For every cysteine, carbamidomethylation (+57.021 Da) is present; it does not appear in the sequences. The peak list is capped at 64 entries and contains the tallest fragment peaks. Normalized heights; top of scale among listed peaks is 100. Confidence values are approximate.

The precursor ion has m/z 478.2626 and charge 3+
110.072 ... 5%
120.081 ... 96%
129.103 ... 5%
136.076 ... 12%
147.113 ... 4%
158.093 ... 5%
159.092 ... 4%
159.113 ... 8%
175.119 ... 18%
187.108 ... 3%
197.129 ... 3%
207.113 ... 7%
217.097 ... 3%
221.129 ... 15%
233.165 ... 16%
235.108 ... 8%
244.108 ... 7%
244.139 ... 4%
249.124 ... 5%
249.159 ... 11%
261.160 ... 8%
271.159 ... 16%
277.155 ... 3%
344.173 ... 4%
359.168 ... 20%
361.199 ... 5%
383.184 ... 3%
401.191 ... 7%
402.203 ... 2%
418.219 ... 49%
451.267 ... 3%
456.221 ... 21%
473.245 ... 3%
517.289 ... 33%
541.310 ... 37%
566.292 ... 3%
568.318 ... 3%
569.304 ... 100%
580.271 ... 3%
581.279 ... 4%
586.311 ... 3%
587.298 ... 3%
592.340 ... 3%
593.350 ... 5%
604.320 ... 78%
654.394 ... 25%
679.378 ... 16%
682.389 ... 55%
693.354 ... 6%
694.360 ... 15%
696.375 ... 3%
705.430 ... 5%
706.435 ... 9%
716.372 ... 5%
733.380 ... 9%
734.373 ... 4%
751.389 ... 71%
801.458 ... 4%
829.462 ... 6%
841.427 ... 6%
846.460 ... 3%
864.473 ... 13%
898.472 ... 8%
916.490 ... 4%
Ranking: {"SRDPIIFSVGWR": "high, 99%"}
PTMs: none | Theoretical neutral mass: 1431.7623 Da | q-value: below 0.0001 | Protein's organism: Homo sapiens | Observed mass: 1431.766 Da | Order taken from the database: S1-R2
Peak identities:
110.072 ... 5% ?
120.081 ... 96% imm F
129.103 ... 5% ?
136.076 ... 12% ?
147.113 ... 4% ?
158.093 ... 5% y1-NH3
159.092 ... 4% imm W
159.113 ... 8% int SV-CO
175.119 ... 18% y1
187.108 ... 3% int SV
197.129 ... 3% ?
207.113 ... 7% int FS-CO
217.097 ... 3% int FS-H2O
221.129 ... 15% ?
233.165 ... 16% int IF-CO
235.108 ... 8% int FS
244.108 ... 7% int GW
244.139 ... 4% b2
249.124 ... 5% ?
249.159 ... 11% ?
261.160 ... 8% int IF
271.159 ... 16% ?
277.155 ... 3% ?
344.173 ... 4% y2-NH3
359.168 ... 20% b3
361.199 ... 5% y2
383.184 ... 3% ?
401.191 ... 7% y3-NH3
402.203 ... 2% ?
418.219 ... 49% y3
451.267 ... 3% ?
456.221 ... 21% b4
473.245 ... 3% ?
517.289 ... 33% y4
541.310 ... 37% a5
566.292 ... 3% ?
568.318 ... 3% ?
569.304 ... 100% b5
580.271 ... 3% ?
581.279 ... 4% ?
586.311 ... 3% y5-H2O
587.298 ... 3% y5-NH3
592.340 ... 3% ?
593.350 ... 5% ?
604.320 ... 78% y5
654.394 ... 25% a6
679.378 ... 16% ?
682.389 ... 55% b6
693.354 ... 6% ?
694.360 ... 15% ?
696.375 ... 3% ?
705.430 ... 5% ?
706.435 ... 9% ?
716.372 ... 5% ?
733.380 ... 9% y6-H2O
734.373 ... 4% ?
751.389 ... 71% y6
801.458 ... 4% a7
829.462 ... 6% b7
841.427 ... 6% ?
846.460 ... 3% y7-H2O
864.473 ... 13% y7
898.472 ... 8% b8-H2O
916.490 ... 4% b8

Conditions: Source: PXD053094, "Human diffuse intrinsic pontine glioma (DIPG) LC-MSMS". The sample was sourced from Homo sapiens. Digestion protease: trypsin. These are HCD spectra acquired on Q Exactive HF.